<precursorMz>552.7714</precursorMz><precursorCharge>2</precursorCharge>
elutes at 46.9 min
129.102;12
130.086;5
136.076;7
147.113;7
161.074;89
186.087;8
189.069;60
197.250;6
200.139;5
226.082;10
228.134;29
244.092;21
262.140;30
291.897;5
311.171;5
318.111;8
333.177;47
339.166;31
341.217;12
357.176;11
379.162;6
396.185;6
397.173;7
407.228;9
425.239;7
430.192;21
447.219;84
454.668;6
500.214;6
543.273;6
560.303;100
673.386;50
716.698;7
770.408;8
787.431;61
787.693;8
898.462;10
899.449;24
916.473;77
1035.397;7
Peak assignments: 129.102 (y1-H2O); 130.086 (y1-NH3); 147.113 (y1); 161.074 (a2); 186.087 (internal NA); 189.069 (b2); 200.139 (internal NL-CO); 226.082 (internal EN-H2O); 228.134 (internal NL); 244.092 (internal EN); 262.140 (y2); 318.111 (b3); 333.177 (y3); 339.166 (internal ENL-H2O); 341.217 (internal NLL); 357.176 (internal ENL); 430.192 (y4-NH3); 447.219 (y4); 543.273 (y5-NH3); 560.303 (y5); 673.386 (y6); 770.408 (y7-NH3); 787.431 (y7); 898.462 (y8-H2O); 899.449 (y8-NH3); 916.473 (y8)
Top candidate: GMENLLNADK
Certainty: confident
PTMs: none | Formula: C45H77N13O17S | Calculated monoisotopic mass: 1103.5281 Da | Share of listed intensity explained: 90% | Backbone bonds with an ion: 8 of 9 | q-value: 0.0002 | Organism: Candidatus Thiodictyon | Precursor neutral mass: 1103.528 Da | Residues whose order the peaks leave open: G1-M2

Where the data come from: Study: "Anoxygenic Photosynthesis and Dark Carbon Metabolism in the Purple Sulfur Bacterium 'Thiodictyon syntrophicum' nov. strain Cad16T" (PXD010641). Species of origin: Candidatus Thiodictyon syntrophicum str. Cad16. Experimental condition: strain: Cad16T; genome: GCA_002813775.1; material: cells from in situ dialysis bag culture; medium: autotrophic Pfennig's medium II; setting: Lake Cadagno chemocline, in situ. Protein cleavage by trypsin. Instrument: Q Exactive (fragmentation by HCD).